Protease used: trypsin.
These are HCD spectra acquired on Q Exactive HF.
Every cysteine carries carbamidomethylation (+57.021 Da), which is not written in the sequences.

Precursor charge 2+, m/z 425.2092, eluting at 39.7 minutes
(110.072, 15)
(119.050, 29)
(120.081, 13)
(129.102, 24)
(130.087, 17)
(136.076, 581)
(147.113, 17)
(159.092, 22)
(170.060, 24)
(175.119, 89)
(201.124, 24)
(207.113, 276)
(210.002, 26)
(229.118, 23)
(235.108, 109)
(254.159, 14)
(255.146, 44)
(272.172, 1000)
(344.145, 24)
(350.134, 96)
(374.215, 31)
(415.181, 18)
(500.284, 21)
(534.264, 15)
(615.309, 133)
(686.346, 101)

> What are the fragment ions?
175.119 -> y1, 272.172 -> y2, 500.284 -> y4, 615.309 -> y5, 686.346 -> y6, 235.108 -> b2, 350.134 -> b3, 254.159 -> y2-H2O, 255.146 -> y2-NH3, 207.113 -> a2, 201.124 -> internal-DL-CO, 229.118 -> internal-DL, 344.145 -> internal-DLD, 415.181 -> internal-ADLD, 136.076 -> immonium Y

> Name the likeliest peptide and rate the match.
YADLDPR
Estimated confidence: 0.99

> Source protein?
2,3-bisphosphoglycerate-dependent phosphoglycerate mutase (gpmA, A0A3Q8CMQ4, Liquorilactobacillus nagelii), residues 138 to 144 (other genes whose proteins hold it: 1).

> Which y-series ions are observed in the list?
y1, y2, y4, y5 and y6.

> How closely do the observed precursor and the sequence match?
The computed m/z is 425.2087; the error is therefore +1.2 ppm.

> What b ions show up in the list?
b2 and b3.